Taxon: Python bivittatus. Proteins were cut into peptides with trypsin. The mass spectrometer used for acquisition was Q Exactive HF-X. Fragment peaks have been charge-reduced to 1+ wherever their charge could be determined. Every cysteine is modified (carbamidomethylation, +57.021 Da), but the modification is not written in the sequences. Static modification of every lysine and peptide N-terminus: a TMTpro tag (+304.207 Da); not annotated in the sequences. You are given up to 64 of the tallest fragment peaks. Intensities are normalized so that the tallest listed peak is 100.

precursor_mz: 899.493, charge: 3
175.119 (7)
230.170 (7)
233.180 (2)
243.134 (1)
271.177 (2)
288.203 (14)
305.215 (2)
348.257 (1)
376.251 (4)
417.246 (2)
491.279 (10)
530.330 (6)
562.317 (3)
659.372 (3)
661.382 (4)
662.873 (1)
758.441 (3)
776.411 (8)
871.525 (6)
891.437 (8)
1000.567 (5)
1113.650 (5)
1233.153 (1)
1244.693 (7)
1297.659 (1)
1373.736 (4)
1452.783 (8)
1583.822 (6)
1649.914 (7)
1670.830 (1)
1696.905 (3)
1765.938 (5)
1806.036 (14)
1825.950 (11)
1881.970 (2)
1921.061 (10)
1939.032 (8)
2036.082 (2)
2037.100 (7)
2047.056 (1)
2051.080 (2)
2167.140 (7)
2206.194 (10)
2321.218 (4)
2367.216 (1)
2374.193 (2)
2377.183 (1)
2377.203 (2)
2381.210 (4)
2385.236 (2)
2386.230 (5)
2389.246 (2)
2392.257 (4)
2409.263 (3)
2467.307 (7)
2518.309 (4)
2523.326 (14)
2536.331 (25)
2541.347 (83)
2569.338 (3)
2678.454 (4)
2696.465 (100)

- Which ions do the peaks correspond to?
  y1 (175.12), y2-NH3 (271.18), y2 (288.20), whole tag (305.22), a1 (348.26), b1 (376.25), y3 (417.25), b2 (491.28), y4 (530.33), b3 (562.32), y5 (659.37), b4 (661.38), y6 (758.44), b5 (776.41), y7 (871.53), b6 (891.44), y8 (1000.57), y9 (1113.65), y10 (1244.69), y11 (1373.74), b8 (1452.78), b9 (1583.82), b10 (1696.91), y12 (1806.04), b11 (1825.95), y13 (1921.06), b12 (1939.03), y14 (2036.08), b14 (2167.14), y16 (2206.19), y17 (2321.22), b16-NH3 (2392.26), b16 (2409.26), p (2696.47)

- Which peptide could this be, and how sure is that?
    ADAVDDKEMLELVELEIR, probability 99%

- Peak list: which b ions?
  b1, b2, b3, b4, b5, b6, b8, b9, b10, b11, b12, b14 and b16.

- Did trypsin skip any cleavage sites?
  1, located after K7.

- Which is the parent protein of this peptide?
  Elongation factor Tu (TUFM, A0A9F2NV72), residues 191 to 208.